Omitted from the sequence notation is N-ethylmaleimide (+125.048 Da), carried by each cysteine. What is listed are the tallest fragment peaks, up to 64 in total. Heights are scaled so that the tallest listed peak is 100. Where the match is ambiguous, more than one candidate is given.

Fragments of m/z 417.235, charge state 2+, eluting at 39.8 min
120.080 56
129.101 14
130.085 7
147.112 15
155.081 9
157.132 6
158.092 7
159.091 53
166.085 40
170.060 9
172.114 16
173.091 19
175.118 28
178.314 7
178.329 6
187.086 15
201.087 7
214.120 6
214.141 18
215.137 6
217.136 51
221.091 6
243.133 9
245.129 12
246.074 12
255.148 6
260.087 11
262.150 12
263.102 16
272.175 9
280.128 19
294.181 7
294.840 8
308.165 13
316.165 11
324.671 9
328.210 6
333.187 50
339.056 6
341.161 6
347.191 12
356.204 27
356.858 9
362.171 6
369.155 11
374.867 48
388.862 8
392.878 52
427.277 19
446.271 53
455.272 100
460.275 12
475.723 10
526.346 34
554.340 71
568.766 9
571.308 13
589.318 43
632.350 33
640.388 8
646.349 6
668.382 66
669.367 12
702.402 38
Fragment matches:
166.09,y1
280.13,y2
356.20,b3
455.27,b4
554.34,b5
668.38,b6
263.10,y2-NH3
362.17,y3-NH3
328.21,a3
427.28,a4
526.35,a5
640.39,a6
120.08,imm F
ID: RQAVVNF - 85%
Formula: C37H60N12O10
Calculated monoisotopic mass: 832.4555 Da
Matched intensity: 35%
Cleavages seen: 4 of 6
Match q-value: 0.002
Neutral mass: 832.455 Da
Order not fixed by the main ion series: R1-A3

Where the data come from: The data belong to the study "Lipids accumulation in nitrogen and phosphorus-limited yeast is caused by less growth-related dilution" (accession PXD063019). Species in the dataset: Yarrowia lipolytica and Rhodotorula toruloides. The digest was prepared with trypsin. Fragmented by HCD.